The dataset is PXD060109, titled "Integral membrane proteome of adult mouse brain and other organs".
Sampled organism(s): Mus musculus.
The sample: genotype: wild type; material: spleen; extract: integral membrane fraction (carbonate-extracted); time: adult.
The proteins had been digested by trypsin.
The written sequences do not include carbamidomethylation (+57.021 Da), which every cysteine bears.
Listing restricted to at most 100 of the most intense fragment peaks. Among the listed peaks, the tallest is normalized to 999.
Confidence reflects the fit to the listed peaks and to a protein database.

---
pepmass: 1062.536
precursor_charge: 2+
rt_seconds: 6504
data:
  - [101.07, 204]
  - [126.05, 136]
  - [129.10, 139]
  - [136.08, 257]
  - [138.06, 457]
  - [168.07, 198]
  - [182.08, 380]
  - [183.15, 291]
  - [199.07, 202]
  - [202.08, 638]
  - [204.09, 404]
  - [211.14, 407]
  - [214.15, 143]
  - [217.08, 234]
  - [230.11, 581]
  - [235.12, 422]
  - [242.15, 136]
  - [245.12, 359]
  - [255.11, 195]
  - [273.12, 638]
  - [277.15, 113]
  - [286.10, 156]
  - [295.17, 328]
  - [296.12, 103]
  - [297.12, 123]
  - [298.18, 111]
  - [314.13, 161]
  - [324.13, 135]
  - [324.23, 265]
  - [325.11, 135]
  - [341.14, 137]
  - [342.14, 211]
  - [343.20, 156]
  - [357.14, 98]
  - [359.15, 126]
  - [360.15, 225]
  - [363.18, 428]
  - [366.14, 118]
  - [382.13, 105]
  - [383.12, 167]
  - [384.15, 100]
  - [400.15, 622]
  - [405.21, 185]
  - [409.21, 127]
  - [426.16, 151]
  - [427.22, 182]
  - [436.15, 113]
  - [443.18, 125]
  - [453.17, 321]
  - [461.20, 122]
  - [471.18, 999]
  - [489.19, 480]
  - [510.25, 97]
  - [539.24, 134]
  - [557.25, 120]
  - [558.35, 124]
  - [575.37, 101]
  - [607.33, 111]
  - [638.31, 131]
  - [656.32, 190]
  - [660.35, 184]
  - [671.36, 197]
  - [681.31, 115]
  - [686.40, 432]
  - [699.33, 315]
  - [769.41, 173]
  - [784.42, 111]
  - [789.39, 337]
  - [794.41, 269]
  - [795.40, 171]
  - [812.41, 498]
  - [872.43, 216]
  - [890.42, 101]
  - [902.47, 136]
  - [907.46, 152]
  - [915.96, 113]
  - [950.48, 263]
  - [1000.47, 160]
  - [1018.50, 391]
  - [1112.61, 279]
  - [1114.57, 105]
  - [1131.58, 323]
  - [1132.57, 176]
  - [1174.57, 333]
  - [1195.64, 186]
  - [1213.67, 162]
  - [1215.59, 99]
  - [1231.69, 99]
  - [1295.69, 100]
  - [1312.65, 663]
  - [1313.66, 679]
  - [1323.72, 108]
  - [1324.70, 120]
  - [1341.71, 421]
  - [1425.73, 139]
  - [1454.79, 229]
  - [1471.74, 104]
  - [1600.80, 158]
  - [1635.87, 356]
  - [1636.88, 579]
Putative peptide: SGGASEPLLPHQPSLETQLY - 0.99
Elemental formula: C94H146N24O32
Calculated monoisotopic mass: 2123.0535 Da
Backbone bonds with an ion: 12 of 19
From protein: Band 3 anion transport protein (Slc4a1, P04919)
Specificity: one end was not made by the enzyme
Fragment ions:
471.18  b6-H2O
1313.66  y11 isotope
1312.65  y11
202.08  b3
273.12  b4
1636.88  y14 isotope
812.41  b9
489.19  b6
686.40  int(PLLPHQ)
363.18  int(PHQ)
182.08  y1
245.12  a4
1635.87  y14
1174.57  b12
295.17  y2
699.33  b8
794.41  b9-H2O
324.23  int(PLL)
950.48  y8
136.08  immonium Y
360.15  b5
342.14  b5-H2O
101.07  immonium Q
255.11  b4-H2O
656.32  int(PSLETQ)
405.21  y3-H2O
660.35  int(PHQPSL)
427.22  int(SEPL)
314.13  int(SEP)
1600.80  b16
343.20  int(TQL)
1425.73  y12
341.14  int(ETQ-H2O)
359.15  int(ETQ)
461.20  a6
681.31  b8-H2O
277.15  y2-H2O
784.42  a9
298.18  int(PSL)
1471.74  b15
296.12  int(SEP-H2O)
1215.59  y10